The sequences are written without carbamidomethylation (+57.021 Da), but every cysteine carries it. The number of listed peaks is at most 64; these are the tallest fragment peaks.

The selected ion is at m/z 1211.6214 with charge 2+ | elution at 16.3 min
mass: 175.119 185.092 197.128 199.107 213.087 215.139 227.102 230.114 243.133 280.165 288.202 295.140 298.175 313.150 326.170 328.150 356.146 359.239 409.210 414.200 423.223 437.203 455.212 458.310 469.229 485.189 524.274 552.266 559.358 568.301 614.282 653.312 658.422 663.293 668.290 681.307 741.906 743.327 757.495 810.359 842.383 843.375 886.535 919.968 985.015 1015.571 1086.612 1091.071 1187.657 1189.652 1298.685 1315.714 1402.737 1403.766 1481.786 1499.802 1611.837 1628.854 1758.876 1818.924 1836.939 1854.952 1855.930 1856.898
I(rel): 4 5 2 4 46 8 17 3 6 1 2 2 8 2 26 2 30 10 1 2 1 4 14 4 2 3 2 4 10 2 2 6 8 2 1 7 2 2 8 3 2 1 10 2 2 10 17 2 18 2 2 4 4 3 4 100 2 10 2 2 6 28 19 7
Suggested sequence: EIPDLPEEPSQTAEEVVTVALR - very strong
Modified residues: none
Formula: C105H172N26O39
Monoisotopic mass: 2421.2275 Da
Precursor mass error: +0.3 ppm
Bonds covered: 18 of 21
Observed mass: 2421.228 Da
Fragment matches: y14 = 1499.802, int PD = 213.087, int PEE = 356.146, y17 = 1854.952, int IPD = 326.170, y11 = 1187.657, int PE = 227.102, y10 = 1086.612, b4 = 455.212, y8 = 886.535, y15 = 1628.854, y5 = 559.358, y3 = 359.239, y9 = 1015.571, a2 = 215.139, y6 = 658.422, y7 = 757.495, int PDLPEE = 681.307, b2 = 243.133, y17-H2O = 1836.939, int PS = 185.092, y14-H2O = 1481.786, y1 = 175.119, int PDLPE = 552.266, y13 = 1402.737, int PE-CO = 199.107, y12 = 1315.714, y4 = 458.310, b4-H2O = 437.203, int QT = 230.114, int PSQ-H2O = 295.140, int LPEE = 469.229, y12-NH3 = 1298.685, b5 = 568.301, y14-NH3 2+ = 741.906, int PSQT = 414.200, y15-NH3 = 1611.837, y2 = 288.202, int PSQ = 313.150, int PDLP = 423.223, int PEEPSQ = 668.290

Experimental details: Sample conditions: material: cells. Digest: trypsin. Recorded on Orbitrap Fusion Lumos.